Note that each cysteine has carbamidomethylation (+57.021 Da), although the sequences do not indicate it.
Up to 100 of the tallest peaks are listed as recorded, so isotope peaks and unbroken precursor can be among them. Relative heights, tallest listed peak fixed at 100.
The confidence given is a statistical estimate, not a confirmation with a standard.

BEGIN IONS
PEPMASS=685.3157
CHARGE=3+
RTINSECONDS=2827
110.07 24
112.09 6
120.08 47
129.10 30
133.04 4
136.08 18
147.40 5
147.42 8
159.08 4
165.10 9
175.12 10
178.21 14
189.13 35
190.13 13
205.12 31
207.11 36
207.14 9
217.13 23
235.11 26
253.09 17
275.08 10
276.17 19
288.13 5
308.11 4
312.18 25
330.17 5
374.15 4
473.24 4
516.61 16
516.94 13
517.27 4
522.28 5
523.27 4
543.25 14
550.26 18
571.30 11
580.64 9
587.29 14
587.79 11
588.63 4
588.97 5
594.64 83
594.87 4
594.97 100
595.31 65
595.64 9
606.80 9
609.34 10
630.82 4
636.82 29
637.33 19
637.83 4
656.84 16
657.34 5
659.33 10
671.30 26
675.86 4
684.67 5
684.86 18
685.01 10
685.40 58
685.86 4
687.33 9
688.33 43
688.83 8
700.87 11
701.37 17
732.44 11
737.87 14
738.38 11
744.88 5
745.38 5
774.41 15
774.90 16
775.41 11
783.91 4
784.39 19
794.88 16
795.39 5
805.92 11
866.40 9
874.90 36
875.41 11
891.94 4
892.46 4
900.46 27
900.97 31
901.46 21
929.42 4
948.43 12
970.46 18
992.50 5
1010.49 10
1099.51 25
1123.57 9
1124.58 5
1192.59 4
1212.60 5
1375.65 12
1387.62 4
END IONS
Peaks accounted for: 175.12 (y1 +R); 543.25 (y4 +HCA); 671.30 (y5 +Q); 784.39 (y6 +I); 970.46 (y7 +W); 1099.51 (y8 +E); 550.26 (y8^2+); 1212.60 (y9 +L); 606.80 (y9^2+); 1375.65 (y10 +Y); 688.33 (y10^2+); 737.87 (y11^2+ +V); 794.88 (y12^2+ +N); 874.90 (y13^2+ +C); 948.43 (y14^2+ +F); 159.08 (b2 +AS); 866.40 (y13-NH3^2+); 288.13 (b3-H2O); 374.15 (internal CNV); 110.07 (immonium H); 112.09 (immonium R-NH3); 120.08 (immonium F); 133.04 (immonium C(cam)); 136.08 (immonium Y); 688.83 (y10^2+ isotope); 795.39 (y12^2+ isotope); 875.41 (y13^2+ isotope)
ID: ASFCNVYLEWIQHCAR, probability 99%
Molecular formula: C91H132N26O25S2
Theoretical neutral mass: 2052.9298 Da
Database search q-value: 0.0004
Neutral mass: 2052.925 Da

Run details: Sample conditions: run type: standard; material: synthetic tryptic peptide pool. Spectra were recorded on Orbitrap Fusion ETD using HCD fragmentation. Material: synthetic peptides.